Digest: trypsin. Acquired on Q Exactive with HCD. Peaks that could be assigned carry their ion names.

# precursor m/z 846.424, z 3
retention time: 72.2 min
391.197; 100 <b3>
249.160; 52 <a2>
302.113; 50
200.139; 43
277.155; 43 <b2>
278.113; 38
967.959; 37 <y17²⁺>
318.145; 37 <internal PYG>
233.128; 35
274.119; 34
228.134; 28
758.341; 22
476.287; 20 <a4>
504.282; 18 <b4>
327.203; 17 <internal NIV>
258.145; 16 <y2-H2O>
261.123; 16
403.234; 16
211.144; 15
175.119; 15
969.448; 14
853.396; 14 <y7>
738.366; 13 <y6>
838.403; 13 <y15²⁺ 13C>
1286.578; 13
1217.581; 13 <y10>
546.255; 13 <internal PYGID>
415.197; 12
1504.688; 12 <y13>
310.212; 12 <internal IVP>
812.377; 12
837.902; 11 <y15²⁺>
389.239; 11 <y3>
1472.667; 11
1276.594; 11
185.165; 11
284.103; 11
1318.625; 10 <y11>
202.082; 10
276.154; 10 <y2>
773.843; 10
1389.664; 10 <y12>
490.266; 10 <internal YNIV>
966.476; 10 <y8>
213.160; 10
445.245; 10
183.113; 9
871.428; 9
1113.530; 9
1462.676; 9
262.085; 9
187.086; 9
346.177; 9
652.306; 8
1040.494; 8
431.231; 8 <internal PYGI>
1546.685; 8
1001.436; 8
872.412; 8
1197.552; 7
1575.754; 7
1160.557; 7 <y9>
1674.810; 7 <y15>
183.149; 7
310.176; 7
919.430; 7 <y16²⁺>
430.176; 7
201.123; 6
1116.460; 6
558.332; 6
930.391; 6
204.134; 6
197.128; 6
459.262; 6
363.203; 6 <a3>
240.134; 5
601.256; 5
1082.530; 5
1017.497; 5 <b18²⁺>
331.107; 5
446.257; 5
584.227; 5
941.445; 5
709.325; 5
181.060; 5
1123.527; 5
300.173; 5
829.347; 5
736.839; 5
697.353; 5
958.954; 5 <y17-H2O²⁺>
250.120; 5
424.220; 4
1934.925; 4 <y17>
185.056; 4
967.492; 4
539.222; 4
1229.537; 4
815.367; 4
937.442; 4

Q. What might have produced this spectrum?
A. LYNIVPYGIDATGH[Carbamidomethyl]IDYADLEK
Confidence: 0.90